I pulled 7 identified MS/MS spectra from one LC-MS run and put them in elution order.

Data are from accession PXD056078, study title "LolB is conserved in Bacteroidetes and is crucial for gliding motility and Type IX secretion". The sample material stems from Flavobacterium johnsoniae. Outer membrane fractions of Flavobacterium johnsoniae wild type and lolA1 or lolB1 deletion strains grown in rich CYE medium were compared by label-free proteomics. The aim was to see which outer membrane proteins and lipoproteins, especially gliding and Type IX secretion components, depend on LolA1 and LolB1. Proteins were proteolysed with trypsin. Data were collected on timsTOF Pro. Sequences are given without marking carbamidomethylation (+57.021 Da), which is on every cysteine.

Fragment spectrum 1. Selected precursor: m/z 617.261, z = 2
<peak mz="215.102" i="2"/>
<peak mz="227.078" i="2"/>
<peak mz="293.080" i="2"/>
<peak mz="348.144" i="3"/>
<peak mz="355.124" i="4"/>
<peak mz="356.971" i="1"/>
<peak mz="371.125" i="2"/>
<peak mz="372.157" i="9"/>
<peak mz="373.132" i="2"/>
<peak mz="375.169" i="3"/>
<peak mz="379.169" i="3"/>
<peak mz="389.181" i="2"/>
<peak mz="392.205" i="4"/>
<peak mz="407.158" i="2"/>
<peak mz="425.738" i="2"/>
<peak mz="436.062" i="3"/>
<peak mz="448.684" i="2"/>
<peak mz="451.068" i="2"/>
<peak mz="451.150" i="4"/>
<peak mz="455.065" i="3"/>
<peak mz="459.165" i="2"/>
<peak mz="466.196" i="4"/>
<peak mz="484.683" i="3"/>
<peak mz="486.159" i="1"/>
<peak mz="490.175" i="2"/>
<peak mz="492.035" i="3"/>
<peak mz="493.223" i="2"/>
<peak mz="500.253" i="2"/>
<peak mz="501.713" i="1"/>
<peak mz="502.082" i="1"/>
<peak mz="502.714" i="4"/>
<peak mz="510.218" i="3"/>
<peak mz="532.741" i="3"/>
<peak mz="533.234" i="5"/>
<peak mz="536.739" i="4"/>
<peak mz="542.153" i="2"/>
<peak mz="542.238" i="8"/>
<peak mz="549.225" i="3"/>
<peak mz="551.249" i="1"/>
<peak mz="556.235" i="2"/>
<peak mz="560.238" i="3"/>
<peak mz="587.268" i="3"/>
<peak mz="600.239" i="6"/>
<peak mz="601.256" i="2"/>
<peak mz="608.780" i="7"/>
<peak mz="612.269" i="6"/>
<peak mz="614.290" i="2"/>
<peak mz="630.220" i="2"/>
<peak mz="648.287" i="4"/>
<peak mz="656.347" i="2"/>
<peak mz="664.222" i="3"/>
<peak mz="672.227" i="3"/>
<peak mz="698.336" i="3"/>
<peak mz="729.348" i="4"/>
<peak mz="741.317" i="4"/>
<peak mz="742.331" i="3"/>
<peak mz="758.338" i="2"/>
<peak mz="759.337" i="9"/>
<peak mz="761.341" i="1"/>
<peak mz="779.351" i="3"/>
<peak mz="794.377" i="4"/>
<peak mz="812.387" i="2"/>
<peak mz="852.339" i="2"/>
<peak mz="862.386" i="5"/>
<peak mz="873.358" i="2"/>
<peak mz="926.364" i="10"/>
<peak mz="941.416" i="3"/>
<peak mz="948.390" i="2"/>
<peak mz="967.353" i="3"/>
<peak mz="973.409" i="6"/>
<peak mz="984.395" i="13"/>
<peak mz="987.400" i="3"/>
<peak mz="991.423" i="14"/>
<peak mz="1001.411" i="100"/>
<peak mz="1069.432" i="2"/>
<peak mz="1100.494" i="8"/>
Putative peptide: NQEKEEQDVD, almost certain, 99%
Fragment matches: 1001.411 [b8], 991.423 [y8], 984.395 [b8-NH3], 372.157 [b3], 1100.494 [b9], 542.238 [b9-NH3 2+], 973.409 [y8-H2O], 612.269 [b5-NH3], 862.386 [y7], 355.124 [b3-NH3], 741.317 [b6-NH3], 348.144 [y3], 560.238 [y9 2+], 459.165 [y4-NH3], 758.338 [b6], 215.102 [y2-H2O], 500.253 [b4], 551.249 [y9-H2O 2+]

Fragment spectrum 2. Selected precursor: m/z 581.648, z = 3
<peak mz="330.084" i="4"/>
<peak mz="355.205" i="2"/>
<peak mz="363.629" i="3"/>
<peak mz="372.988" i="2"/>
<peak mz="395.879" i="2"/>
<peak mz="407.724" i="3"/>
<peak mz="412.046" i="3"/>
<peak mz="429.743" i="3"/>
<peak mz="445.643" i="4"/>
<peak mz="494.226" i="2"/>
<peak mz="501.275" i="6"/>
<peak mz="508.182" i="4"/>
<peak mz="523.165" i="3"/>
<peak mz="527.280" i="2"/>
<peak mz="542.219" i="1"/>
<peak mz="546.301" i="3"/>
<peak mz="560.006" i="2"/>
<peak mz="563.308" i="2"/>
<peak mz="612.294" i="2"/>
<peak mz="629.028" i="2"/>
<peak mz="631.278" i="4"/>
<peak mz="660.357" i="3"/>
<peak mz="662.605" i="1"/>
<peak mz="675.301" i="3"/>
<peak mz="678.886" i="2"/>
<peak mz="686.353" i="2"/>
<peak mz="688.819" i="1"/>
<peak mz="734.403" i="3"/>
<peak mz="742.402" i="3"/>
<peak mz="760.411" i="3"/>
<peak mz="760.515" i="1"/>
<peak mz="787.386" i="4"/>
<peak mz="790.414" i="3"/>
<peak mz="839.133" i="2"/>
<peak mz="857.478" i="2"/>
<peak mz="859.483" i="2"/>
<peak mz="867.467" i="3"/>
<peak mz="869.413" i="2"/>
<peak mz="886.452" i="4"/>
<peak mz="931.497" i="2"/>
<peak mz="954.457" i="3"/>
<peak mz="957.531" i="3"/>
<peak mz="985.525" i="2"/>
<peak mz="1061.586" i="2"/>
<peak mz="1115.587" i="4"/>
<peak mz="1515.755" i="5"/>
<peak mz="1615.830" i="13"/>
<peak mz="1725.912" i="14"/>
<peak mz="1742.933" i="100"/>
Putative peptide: KVSQENTVVKEPQEK, highly likely, 90%
Fragment matches: 1742.933 [parent], 501.275 [y4], 1515.755 [y13], 886.452 [b8], 787.386 [b7], 790.414 [b14-NH3 2+], 734.403 [b13 2+], 957.531 [a9], 857.478 [y7], 985.525 [b9], 686.353 [b6], 612.294 [y5-H2O]

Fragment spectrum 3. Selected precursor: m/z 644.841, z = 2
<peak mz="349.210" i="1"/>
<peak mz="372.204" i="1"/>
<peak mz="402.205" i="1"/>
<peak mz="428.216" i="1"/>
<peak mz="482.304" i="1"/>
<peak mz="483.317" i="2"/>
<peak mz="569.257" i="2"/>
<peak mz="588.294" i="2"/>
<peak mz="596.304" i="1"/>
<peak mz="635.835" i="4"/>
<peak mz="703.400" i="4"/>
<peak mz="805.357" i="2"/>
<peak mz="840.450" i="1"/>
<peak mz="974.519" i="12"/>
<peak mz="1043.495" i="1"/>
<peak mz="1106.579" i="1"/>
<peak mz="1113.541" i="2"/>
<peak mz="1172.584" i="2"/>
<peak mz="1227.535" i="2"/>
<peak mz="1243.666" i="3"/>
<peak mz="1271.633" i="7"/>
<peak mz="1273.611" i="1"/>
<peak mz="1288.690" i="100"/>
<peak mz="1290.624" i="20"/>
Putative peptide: WKGDVPKETTK, highly likely, 90%
Fragment matches: 1288.690 [parent], 974.519 [y9], 703.400 [y6], 635.835 [parent-H2O 2+], 372.204 [b3], 349.210 [y3]

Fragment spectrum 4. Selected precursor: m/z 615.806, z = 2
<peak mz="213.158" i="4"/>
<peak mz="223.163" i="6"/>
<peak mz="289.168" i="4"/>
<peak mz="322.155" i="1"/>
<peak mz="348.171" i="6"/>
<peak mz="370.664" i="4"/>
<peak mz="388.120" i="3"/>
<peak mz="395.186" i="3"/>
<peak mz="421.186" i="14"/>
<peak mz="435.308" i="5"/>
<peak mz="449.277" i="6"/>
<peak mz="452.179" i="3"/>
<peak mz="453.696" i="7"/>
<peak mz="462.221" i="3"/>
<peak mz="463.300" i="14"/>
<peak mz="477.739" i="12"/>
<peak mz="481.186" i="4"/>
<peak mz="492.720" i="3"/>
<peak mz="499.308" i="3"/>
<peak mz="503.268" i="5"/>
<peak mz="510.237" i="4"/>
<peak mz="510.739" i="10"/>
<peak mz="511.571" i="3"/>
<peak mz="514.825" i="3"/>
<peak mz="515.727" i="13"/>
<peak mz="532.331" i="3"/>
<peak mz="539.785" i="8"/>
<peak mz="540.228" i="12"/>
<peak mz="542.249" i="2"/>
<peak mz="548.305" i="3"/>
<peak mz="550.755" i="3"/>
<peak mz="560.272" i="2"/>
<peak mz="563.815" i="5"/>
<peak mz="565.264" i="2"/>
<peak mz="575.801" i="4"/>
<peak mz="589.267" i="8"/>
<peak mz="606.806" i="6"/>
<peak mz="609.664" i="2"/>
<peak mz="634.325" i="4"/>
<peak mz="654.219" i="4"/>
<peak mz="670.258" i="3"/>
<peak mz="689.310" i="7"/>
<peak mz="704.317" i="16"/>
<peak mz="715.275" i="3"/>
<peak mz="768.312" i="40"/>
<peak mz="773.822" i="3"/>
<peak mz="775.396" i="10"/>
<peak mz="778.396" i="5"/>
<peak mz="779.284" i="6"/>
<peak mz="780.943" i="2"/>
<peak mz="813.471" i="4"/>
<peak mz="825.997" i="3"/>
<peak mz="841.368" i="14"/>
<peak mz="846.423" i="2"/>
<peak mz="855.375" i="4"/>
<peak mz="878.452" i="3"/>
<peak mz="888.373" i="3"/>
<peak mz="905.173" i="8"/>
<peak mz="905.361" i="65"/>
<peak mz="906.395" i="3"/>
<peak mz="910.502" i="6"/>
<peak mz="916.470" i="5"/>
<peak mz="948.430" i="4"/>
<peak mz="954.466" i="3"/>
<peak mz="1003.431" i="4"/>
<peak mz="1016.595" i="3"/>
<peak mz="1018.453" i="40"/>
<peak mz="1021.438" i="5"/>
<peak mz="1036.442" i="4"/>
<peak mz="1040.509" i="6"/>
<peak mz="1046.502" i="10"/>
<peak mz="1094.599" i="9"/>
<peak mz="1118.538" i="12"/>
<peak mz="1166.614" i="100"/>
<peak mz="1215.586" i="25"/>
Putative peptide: IVLHNNSMM(ox)R, highly likely, 85%; or IVLHNNSM(ox)MR, less likely, 15%
Too few site-determining ions to place the modification firmly.
Fragment matches for the leading candidate: 905.361 [y7], 768.312 [y6], 1018.453 [y8], 704.317 [y6-CH4SO], 841.368 [y7-CH4SO], 463.300 [b4], 540.228 [y4], 606.806 [parent-H2O 2+], 435.308 [a4], 213.158 [b2], 550.755 [y9-NH3 2+], 322.155 [y2]

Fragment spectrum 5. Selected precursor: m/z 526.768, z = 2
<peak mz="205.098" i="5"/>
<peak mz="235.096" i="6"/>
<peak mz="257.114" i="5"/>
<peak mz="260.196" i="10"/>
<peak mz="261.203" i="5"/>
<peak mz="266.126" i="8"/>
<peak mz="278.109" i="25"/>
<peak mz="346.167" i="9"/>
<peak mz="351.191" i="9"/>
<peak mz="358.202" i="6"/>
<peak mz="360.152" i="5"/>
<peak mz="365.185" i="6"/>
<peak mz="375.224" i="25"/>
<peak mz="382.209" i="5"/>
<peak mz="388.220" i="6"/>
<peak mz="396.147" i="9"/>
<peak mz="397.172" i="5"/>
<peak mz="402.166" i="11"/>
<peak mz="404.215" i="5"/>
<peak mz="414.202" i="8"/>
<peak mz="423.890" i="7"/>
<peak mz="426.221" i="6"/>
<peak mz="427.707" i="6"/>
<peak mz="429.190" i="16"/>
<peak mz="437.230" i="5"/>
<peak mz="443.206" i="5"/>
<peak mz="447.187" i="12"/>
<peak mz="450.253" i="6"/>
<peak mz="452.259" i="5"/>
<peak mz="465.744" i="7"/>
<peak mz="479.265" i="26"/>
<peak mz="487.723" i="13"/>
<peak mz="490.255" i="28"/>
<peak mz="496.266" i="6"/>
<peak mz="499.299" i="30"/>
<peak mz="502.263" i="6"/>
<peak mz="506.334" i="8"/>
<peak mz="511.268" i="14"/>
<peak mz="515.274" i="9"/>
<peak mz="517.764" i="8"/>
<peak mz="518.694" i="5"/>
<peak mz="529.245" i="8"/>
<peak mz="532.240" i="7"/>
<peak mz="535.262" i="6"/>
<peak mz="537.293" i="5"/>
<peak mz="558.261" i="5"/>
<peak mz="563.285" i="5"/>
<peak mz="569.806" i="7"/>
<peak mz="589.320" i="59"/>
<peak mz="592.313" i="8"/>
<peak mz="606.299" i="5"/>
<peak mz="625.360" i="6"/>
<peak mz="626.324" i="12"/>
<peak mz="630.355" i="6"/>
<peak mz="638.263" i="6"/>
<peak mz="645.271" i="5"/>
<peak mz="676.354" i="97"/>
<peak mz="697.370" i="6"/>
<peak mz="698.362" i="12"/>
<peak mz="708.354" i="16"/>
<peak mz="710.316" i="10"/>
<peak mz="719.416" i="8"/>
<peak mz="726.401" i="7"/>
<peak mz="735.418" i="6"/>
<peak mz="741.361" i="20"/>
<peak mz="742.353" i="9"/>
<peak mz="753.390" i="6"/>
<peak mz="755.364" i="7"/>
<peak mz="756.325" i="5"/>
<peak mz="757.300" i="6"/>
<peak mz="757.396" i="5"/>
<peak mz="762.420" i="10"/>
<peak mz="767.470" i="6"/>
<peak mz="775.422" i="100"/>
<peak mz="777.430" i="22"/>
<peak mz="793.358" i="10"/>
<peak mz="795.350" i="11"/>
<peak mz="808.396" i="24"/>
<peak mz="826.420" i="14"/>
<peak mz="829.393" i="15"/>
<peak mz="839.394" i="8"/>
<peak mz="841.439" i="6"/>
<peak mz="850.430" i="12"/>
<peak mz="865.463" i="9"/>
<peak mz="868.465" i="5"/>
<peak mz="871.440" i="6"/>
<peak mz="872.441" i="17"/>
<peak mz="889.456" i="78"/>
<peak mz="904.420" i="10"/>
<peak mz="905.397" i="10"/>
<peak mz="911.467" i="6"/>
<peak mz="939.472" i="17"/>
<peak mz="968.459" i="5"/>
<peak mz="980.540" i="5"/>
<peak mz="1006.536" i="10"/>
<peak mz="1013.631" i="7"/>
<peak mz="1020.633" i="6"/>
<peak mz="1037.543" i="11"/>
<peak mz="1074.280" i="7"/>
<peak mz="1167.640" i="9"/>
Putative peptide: YNVSVDDLK, almost certain, 99%
Fragment matches: 775.422 [y7], 676.354 [y6], 889.456 [y8], 589.320 [y5], 490.255 [y4], 375.224 [y3], 278.109 [b2], 872.441 [y8-NH3], 447.187 [b4-NH3], 260.196 [y2], 517.764 [parent-H2O 2+], 358.202 [y3-NH3], 871.440 [y8-H2O], 388.220 [y7 2+], 757.396 [y7-H2O], 360.152 [b3-NH3], 563.285 [b5]

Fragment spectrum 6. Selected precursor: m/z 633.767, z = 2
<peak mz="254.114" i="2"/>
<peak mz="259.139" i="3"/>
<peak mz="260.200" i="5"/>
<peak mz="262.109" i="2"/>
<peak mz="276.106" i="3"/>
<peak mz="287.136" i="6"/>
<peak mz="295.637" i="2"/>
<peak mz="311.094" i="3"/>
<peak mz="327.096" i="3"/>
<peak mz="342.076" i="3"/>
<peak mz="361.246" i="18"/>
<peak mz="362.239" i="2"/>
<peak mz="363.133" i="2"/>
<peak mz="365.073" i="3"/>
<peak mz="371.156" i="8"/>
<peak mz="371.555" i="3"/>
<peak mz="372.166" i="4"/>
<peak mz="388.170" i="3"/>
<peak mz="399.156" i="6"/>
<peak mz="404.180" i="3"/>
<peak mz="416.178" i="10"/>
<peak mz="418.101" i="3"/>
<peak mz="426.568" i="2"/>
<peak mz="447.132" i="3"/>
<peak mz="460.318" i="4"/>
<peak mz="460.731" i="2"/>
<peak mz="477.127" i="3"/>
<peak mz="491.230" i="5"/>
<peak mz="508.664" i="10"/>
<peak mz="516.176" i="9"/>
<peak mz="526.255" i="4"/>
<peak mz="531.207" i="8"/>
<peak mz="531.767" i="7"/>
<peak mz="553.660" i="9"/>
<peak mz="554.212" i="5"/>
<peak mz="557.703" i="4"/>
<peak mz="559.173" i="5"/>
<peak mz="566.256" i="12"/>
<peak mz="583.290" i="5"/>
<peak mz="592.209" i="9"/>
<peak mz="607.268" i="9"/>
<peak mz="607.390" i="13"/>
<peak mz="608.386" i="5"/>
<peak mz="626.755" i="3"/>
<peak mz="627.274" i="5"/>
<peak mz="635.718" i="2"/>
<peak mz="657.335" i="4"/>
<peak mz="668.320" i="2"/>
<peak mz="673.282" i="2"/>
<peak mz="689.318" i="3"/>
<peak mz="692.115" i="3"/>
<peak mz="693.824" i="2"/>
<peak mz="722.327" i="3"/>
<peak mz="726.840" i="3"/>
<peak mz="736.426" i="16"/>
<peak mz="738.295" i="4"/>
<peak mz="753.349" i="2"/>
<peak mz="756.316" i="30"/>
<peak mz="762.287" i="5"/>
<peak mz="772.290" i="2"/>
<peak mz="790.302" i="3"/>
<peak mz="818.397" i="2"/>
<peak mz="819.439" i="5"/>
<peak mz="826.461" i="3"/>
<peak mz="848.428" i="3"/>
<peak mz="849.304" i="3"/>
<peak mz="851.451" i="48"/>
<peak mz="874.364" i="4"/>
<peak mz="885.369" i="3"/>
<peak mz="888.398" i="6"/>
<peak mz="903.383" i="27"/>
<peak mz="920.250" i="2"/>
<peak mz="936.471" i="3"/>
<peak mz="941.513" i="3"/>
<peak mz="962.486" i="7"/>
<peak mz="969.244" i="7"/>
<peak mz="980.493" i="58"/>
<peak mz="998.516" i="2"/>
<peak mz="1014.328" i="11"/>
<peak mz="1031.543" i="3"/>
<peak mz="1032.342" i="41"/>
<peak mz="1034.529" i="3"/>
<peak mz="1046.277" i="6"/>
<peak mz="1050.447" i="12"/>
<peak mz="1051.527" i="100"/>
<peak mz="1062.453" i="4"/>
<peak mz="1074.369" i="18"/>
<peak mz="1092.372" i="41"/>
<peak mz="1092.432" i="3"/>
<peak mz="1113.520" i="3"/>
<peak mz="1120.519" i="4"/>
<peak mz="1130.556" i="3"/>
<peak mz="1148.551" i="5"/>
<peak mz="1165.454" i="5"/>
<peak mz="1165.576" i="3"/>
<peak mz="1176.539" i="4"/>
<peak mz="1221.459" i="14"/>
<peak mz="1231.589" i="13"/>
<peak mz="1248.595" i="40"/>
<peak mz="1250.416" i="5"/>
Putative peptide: TDFFESDYSR, highly likely, 90%
Fragment matches: 756.316 [y6], 903.383 [y7], 1050.447 [y8], 627.274 [y5], 885.369 [y7-H2O]

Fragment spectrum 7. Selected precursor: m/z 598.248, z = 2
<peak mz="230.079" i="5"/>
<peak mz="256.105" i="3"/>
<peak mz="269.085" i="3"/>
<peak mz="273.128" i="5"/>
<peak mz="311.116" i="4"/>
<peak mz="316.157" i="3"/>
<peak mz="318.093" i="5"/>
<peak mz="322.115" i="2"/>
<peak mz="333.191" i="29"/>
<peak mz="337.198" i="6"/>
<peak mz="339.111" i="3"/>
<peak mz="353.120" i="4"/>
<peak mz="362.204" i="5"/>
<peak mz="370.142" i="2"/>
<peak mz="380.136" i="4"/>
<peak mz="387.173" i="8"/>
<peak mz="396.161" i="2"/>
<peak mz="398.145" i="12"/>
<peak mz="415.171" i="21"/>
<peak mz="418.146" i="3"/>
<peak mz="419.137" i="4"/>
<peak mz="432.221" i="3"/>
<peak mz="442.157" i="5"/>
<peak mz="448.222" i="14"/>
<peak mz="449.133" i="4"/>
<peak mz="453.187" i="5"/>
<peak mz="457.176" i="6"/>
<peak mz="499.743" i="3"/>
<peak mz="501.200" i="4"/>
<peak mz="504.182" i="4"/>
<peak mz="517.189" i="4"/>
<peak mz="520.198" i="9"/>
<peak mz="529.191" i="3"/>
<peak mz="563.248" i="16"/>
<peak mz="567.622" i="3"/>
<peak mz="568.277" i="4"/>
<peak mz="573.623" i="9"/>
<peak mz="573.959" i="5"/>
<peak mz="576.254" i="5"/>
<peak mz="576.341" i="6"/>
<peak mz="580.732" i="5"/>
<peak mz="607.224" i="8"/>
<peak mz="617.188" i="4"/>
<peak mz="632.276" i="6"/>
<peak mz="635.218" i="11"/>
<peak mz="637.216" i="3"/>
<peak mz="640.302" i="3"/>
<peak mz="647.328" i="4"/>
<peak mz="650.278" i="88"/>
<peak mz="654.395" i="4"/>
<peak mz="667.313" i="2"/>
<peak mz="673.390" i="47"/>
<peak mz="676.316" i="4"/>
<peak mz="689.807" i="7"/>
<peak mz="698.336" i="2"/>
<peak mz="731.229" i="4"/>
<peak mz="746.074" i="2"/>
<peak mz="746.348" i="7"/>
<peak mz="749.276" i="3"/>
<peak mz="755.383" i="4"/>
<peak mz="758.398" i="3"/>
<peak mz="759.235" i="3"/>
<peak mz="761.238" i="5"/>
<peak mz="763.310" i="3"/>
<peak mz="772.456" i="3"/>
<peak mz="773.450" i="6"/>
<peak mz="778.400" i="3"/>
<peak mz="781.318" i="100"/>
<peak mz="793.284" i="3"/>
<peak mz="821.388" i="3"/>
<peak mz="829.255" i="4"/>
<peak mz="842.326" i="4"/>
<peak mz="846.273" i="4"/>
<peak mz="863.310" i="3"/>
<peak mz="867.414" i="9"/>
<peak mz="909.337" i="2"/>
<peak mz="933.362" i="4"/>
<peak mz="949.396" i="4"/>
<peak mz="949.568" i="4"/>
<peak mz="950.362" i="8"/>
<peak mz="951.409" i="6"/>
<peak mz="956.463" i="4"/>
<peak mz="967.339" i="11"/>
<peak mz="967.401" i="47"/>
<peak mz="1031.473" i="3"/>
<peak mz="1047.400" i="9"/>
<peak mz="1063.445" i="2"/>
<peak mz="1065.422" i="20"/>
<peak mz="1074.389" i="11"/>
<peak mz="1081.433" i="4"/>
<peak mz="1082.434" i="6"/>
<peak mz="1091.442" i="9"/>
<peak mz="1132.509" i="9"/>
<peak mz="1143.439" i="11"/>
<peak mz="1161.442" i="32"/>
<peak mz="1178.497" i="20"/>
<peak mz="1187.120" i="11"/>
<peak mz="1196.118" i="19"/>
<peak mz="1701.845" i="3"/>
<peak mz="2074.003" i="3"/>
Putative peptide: NNWMSDDWK, almost certain, 99%
Fragment matches: 781.318 [y6], 650.278 [y5], 967.401 [y7], 333.191 [y2], 415.171 [b3], 563.248 [y4], 448.222 [y3], 398.145 [b3-NH3], 387.173 [a3], 950.362 [y7-NH3], 632.276 [y5-H2O], 318.093 [int(SDD)], 449.133 [int(MSDD)], 949.396 [y7-H2O], 1081.433 [y8], 846.273 [b7-NH3], 529.191 [b4-NH3], 763.310 [y6-H2O], 863.310 [b7], 1063.445 [y8-H2O]